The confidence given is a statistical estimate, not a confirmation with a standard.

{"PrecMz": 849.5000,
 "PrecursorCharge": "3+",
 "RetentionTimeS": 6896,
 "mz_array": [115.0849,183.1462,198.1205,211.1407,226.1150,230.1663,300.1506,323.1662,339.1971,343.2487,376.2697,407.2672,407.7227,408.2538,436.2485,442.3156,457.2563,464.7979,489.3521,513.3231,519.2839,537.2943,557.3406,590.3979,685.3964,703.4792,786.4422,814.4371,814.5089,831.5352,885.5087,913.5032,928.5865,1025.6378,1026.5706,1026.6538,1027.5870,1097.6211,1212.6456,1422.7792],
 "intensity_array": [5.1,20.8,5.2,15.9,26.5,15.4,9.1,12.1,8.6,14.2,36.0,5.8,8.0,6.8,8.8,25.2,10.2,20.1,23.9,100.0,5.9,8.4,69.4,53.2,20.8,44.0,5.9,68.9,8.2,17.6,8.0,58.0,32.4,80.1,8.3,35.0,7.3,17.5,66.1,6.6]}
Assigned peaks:
* 376.27 = y1
* 489.35 = y2
* 590.40 = y3
* 703.48 = y4
* 831.54 = y5
* 928.59 = y6
* 464.80 = y6²⁺
* 1025.64 = y7
* 513.32 = y7²⁺
* 343.25 = b1
* 442.32 = b2
* 557.34 = b3
* 685.40 = b4
* 814.44 = b5
* 913.50 = b6
* 1097.62 = b8
* 1212.65 = b9
* 1422.78 = b11
* 814.51 = y5-NH3
* 407.27 = y5-H2O²⁺
* 786.44 = a5
* 885.51 = a6
* 183.15 = PL-CO internal
* 198.12 = PQ-CO internal
* 211.14 = PL internal
* 226.12 = PQ internal
* 300.15 = LAD internal
* 323.17 = PPQ internal
* 339.20 = PQL internal
* 436.25 = PPQL internal
* 537.29 = PPQLT internal
* 230.17 = tag ion
Sequence: (tmt)-LVN(deam)QEVLADPLVPPQLTIK(tmt)
Chance of being right: 0.99
Alternative assignments: none in contention
Monoisotopic mass: 2545.5137 Da | Error: -13.9 ppm | Backbone bonds with an ion: 16 of 18 | Protein's organism: Mus musculus | Precursor neutral mass: 2545.478 Da

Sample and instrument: Organism(s): Mus musculus. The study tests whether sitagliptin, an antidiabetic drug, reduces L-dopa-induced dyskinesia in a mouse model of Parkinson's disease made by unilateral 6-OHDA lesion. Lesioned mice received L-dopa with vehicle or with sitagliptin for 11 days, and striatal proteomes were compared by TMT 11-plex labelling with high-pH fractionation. Sample details: run type: fraction series; material: striatum; mixed conditions: vehicle + L-dopa and sitagliptin + L-dopa; fraction: fraction 07. The sample was digested using trypsin. Note that the data were acquired on Orbitrap Exploris 240 with HCD fragmentation.